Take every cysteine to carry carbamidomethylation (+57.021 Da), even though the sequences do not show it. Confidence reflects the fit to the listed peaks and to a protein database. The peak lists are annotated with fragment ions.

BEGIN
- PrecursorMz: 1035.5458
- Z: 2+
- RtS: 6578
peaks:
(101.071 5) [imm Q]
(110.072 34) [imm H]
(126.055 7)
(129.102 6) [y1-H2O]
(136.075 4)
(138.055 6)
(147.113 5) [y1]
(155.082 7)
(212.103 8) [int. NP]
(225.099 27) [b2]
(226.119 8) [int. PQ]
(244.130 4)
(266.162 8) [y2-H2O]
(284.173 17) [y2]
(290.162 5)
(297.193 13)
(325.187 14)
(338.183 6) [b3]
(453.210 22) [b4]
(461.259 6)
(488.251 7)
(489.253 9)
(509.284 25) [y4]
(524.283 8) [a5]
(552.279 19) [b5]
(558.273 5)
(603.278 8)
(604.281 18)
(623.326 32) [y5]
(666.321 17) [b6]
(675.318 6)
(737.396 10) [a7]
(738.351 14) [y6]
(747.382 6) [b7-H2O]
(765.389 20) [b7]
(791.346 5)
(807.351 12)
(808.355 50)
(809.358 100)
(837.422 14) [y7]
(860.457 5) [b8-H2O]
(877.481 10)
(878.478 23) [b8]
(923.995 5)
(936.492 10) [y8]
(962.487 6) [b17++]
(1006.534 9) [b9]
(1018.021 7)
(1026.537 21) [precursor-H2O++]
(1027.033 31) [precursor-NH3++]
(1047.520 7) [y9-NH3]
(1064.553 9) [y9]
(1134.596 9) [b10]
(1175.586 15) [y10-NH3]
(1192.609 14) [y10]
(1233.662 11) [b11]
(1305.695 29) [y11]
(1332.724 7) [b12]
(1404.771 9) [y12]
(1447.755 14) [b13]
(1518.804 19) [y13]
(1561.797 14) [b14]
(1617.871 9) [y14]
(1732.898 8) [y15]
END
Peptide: HSLDVNVIQQVVDNPQHK (firm, 99%)
Molecular formula: C89H144N28O29; Precursor error: +5.6 ppm; Share of listed intensity explained: 66%; Cleavages seen: 15 of 17; Protein's organism: Homo sapiens; Observed mass: 2069.077 Da; Residues whose order the peaks leave open: H1-S2, P15-Q16

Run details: The specimen is from Homo sapiens. The sample: material: stimulated saliva; extract: LysC and trypsin digest; method: nano-LC C18 reversed phase, Q Exactive HF, top12 DDA HCD. The fragmentation method was HCD.